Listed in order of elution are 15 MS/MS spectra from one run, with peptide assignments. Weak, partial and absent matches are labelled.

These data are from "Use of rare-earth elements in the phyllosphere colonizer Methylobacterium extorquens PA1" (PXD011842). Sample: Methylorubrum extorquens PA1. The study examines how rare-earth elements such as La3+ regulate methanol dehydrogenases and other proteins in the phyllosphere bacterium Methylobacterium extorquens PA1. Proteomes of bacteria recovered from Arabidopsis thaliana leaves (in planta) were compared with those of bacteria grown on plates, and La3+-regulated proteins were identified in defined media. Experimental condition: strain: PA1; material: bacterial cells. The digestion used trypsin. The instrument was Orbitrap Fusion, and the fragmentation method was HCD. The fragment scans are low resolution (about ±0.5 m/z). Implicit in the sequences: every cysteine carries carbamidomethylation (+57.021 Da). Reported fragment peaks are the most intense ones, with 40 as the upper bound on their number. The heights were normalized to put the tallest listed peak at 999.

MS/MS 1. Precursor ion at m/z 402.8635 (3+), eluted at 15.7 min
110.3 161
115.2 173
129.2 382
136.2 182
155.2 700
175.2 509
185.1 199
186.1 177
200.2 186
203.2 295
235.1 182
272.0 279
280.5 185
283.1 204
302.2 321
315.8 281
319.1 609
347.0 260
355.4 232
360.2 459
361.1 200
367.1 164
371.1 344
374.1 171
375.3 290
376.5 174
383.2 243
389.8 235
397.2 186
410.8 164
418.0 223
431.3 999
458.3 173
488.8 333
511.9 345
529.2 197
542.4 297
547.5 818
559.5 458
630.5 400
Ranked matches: {"ETEVGSSVWGR": "85%", "none of these": "15%"}
Theoretical neutral mass: 1205.5677 Da | Bond coverage: 3 of 10 | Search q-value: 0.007
Peak labels:
175.2: y1
203.2: a2
302.2: b6^2
360.2: b3
397.2: prec-H2O^3

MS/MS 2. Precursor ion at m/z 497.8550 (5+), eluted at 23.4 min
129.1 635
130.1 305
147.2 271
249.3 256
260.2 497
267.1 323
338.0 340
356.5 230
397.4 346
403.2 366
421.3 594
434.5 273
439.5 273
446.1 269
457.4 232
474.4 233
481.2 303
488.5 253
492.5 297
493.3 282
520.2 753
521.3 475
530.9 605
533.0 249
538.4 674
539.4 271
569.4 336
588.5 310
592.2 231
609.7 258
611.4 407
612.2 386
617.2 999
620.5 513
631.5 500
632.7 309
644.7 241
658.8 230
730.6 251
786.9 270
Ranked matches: {"EHATVVGSDGGHVGTVDHVGKGEIK": "99%"}
Theoretical neutral mass: 2484.2357 Da | Bond coverage: 13 of 24 | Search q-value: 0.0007
Peak labels:
129.1: y1-H2O
147.2: y1
249.3: b2-H2O
260.2: y2
267.1: b2
338.0: b3
421.3: b4-H2O
434.5: y8^2
446.1: y4
530.9: y16^3
538.4: b5
539.4: b5 isotope
569.4: y17^3
617.2: y19^3
620.5: y12^2
631.5: y6
730.6: y7

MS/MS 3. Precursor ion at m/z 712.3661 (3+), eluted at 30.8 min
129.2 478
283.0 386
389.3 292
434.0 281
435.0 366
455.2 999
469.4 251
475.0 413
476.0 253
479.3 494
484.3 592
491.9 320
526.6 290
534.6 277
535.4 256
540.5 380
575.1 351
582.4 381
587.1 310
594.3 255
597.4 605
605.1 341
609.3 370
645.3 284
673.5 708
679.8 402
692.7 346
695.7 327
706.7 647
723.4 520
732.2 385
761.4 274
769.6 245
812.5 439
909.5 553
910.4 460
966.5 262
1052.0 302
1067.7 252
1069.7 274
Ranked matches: {"KVTDTQPGQLTGPTNGPNGPR": "90%"}
Theoretical neutral mass: 2134.0767 Da | Bond coverage: 7 of 20 | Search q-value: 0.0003
Peak labels:
469.4: b9-H2O^2
534.6: y11^2
540.5: y5
597.4: y6
605.1: b12-H2O^2
645.3: a6
673.5: b6
706.7: prec-H2O^3
732.2: y15^2
812.5: y8
909.5: y9
966.5: y10
1067.7: y11

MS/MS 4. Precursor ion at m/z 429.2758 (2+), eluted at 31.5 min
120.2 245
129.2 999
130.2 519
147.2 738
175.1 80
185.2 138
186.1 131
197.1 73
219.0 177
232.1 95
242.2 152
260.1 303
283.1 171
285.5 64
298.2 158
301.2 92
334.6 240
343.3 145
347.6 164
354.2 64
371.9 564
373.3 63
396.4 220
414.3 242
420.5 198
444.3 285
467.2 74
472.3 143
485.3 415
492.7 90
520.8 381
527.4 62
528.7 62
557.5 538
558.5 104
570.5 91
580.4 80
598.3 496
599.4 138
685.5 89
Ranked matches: {"DGKLAILK": "99%"}
Theoretical neutral mass: 856.5382 Da | Bond coverage: 7 of 7 | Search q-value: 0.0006
Peak labels:
129.2: y1-H2O
147.2: y1
242.2: y2-H2O
260.1: y2
283.1: b3-H2O
301.2: b3
343.3: y6^2
371.9: y7^2
373.3: y3
396.4: b4-H2O
414.3: b4
420.5: prec-H2O^2
444.3: y4
467.2: b5-H2O
485.3: b5
557.5: y5
558.5: y5 isotope
580.4: b6-H2O
598.3: b6
599.4: b6 isotope
685.5: y6

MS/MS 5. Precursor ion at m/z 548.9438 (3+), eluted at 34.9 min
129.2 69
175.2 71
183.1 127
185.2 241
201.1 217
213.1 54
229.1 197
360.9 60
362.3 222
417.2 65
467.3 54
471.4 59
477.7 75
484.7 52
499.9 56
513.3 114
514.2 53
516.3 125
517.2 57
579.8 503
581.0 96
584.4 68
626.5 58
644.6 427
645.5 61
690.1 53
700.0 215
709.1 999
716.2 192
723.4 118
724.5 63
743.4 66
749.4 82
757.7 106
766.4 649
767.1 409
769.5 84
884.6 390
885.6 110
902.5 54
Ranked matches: {"LDEEGSRDVQVIER": "99%"}
Theoretical neutral mass: 1643.8115 Da | Bond coverage: 7 of 13 | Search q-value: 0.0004
Peak labels:
175.2: y1
201.1: a2
229.1: b2
417.2: y3
516.3: y4
517.2: y4 isotope
579.8: y10^2
626.5: y5-H2O
644.6: y5 or y11^2
700.0: y12-H2O^2
709.1: y12^2
743.4: y6
757.7: y13-H2O^2
766.4: y13^2
769.5: b7-H2O
902.5: b8

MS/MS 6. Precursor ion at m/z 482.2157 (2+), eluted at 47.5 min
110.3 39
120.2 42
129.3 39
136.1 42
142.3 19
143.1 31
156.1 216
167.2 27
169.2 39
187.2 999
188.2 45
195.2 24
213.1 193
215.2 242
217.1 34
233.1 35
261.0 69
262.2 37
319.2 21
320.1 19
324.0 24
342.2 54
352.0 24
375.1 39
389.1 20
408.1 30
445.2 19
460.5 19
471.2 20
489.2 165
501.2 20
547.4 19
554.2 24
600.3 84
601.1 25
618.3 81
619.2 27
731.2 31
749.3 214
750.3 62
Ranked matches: {"TLMEFEGH": "99%"}
Theoretical neutral mass: 962.4168 Da | Bond coverage: 6 of 7 | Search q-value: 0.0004
Peak labels:
120.2: immonium F
156.1: y1
187.2: a2
195.2: y2-H2O
213.1: y2
215.2: b2
342.2: y3
471.2: y4-H2O
489.2: y4
600.3: y5-H2O
618.3: y5
619.2: y5 isotope
749.3: y6
750.3: y6 isotope

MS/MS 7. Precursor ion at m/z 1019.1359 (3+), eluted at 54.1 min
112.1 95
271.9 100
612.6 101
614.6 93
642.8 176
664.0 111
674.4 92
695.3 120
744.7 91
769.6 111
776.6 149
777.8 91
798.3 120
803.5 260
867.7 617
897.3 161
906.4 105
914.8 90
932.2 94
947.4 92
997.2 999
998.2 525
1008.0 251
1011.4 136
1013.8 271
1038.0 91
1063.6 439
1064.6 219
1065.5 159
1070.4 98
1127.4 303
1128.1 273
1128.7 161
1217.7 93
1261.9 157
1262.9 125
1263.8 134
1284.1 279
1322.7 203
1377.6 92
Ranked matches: {"FRGEMTILDGRGGGGGGDFAGEDEGGGQISR": "60%", "none of these": "40%"}
Peak labels:
674.4: y7
776.6: y16^2
803.5: y8
867.7: b18^2
932.2: b19-H2O^2 or b29^3
997.2: y22^2
1063.6: b9
1064.6: b9 isotope
1127.4: b23^2
1322.7: y13

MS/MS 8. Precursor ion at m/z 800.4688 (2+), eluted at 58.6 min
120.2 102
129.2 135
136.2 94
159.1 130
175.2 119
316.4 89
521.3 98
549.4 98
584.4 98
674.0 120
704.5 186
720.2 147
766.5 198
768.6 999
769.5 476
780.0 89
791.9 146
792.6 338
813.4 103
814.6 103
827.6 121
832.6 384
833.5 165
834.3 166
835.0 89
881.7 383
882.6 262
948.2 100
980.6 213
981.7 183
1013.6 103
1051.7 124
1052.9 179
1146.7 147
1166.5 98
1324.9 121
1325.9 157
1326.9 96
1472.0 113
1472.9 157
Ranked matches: {"KFGSEAVIPGNIIVR": "99%"}
Theoretical neutral mass: 1598.9144 Da | Bond coverage: 7 of 14 | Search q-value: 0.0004
Peak labels:
120.2: immonium F
175.2: y1
521.3: a5
549.4: b5
768.6: y7
769.5: y7 isotope
791.9: prec-H2O^2
832.6: b8
833.5: b8 isotope
881.7: y8
882.6: y8 isotope
980.6: y9
1051.7: y10
1324.9: y13
1472.0: y14

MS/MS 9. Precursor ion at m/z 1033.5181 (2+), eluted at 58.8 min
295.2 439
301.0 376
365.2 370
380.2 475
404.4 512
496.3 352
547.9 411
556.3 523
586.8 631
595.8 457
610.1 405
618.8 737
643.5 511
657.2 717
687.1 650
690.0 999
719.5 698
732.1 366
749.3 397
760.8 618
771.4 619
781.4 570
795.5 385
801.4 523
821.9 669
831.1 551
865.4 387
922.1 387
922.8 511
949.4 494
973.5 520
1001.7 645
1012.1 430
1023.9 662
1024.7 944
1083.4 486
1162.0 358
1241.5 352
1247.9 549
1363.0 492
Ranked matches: {"NAQLNYDFTEVKSPINGR": "90%"}
Theoretical neutral mass: 2065.0229 Da | Bond coverage: 5 of 17 | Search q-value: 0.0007
Peak labels:
556.3: y5
643.5: y6
771.4: y7
801.4: b7-H2O
949.4: b8-NH3
1024.7: prec-H2O^2
1247.9: y11
1363.0: y12

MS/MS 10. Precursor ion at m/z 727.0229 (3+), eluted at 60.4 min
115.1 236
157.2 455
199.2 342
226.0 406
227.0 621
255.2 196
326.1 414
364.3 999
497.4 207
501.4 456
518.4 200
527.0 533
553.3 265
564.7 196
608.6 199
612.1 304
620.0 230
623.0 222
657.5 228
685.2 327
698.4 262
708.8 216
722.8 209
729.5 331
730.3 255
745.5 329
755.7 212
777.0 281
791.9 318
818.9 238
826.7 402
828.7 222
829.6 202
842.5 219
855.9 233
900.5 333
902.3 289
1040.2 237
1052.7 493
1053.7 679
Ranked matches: {"GESVDGEVEPQPEVPEGGLVR": "90%"}
Theoretical neutral mass: 2178.0441 Da | Bond coverage: 5 of 20 | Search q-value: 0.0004
Peak labels:
157.2: y1-H2O
364.3: y7^2
501.4: y5
527.0: y10^2
564.7: b11^2
826.7: y8
902.3: b9
1052.7: y10

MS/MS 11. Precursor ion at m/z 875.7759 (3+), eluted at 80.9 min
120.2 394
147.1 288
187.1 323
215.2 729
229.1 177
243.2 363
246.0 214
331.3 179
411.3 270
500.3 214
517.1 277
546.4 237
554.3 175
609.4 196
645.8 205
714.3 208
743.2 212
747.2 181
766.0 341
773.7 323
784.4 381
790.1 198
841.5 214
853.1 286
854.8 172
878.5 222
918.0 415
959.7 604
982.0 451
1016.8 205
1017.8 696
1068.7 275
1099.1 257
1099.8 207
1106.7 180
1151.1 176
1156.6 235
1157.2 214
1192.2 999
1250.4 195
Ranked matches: {"ELADYAERLQGEGSFGETEALLVK": "99%"}
Theoretical neutral mass: 2624.2970 Da | Bond coverage: 10 of 23 | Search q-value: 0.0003
Peak labels:
120.2: immonium F
147.1: y1
215.2: a2
229.1: y2-NH3
243.2: b2
246.0: y2
411.3: b4-H2O
773.7: y7
918.0: y17^2 or b17-H2O^2
959.7: y9
982.0: y18^2
1017.8: y19^2
1068.7: b20-H2O^2
1099.1: y20^2
1106.7: y10
1156.6: y21^2
1192.2: y22^2

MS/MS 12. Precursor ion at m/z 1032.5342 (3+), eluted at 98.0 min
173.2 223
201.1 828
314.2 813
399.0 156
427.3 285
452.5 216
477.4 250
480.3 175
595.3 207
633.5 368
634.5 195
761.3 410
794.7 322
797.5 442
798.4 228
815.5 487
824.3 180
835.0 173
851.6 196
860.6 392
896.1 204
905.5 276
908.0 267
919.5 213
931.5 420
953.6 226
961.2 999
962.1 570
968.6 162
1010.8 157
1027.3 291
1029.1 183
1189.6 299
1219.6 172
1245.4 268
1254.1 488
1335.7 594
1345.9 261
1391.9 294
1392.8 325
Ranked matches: {"SLILYEDADMMILNKPFGLAVQGGSGTVR": "90%"}
Theoretical neutral mass: 3094.5831 Da | Bond coverage: 12 of 28 | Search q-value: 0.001
Peak labels:
173.2: a2
201.1: b2
314.2: b3
427.3: b4
633.5: y7
634.5: y7 isotope
761.3: y8
794.7: y16^2
860.6: y9
905.5: b8
931.5: y10
1189.6: y23^2
1254.1: y24^2
1345.9: y14
1391.9: y26^2

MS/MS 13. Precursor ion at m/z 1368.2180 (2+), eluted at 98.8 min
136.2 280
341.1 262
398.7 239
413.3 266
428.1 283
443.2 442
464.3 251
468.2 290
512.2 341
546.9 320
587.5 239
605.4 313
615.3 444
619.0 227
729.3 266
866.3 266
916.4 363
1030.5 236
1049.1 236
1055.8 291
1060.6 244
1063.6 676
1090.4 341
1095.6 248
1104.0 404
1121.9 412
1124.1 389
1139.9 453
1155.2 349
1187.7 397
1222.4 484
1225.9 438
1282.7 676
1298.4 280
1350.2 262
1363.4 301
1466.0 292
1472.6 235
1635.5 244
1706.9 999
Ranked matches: {"SLDDVGVTELPVLDIDHVNVGPYIR": "90%"}
Theoretical neutral mass: 2734.4178 Da | Bond coverage: 5 of 24 | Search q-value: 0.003
Peak labels:
136.2: immonium Y
413.3: b4-H2O
512.2: b5-H2O
587.5: b6 or y5-H2O
605.4: y5
916.4: b9
1104.0: y20^2
1282.7: y11
1706.9: y15

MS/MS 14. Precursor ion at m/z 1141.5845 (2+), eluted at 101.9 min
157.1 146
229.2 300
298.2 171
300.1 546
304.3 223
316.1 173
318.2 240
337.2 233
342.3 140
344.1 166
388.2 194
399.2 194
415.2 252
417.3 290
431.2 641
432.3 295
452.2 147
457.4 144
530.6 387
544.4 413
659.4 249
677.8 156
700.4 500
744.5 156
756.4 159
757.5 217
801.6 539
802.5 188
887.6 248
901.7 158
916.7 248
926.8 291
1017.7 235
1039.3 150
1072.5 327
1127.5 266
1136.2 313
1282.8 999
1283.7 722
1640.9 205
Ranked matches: {"IDAMIVEDLPLGVDTPADLER": "99%"}
Theoretical neutral mass: 2281.1512 Da | Bond coverage: 12 of 20 | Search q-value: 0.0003
Peak labels:
157.1: y1-H2O
229.2: b2
300.1: b3
304.3: y2
399.2: y3-H2O
417.3: y3
431.2: b4
544.4: b5
700.4: y6
744.5: a7
801.6: y7
802.5: y7 isotope
887.6: b8
916.7: y8
926.8: y17^2
1072.5: y10
1282.8: y12
1283.7: y12 isotope

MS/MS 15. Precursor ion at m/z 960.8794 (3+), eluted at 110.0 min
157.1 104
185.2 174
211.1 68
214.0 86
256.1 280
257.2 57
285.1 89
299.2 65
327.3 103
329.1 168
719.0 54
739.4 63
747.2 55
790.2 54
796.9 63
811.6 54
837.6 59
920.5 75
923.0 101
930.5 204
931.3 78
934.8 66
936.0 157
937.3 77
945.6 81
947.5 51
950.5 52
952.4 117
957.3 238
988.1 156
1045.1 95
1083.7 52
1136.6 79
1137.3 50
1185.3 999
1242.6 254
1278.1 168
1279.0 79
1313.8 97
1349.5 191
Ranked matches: {"ALAAADPALLDALLDRLVAVQTEYLVR": "90%"}
Theoretical neutral mass: 2879.6120 Da | Bond coverage: 7 of 26 | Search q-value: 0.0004
Peak labels:
157.1: a2 or y1-H2O
185.2: b2
256.1: b3
299.2: a4
327.3: b4
790.2: y21^3
930.5: y16^2
1136.6: y20^2
1242.6: y22^2
1278.1: y23^2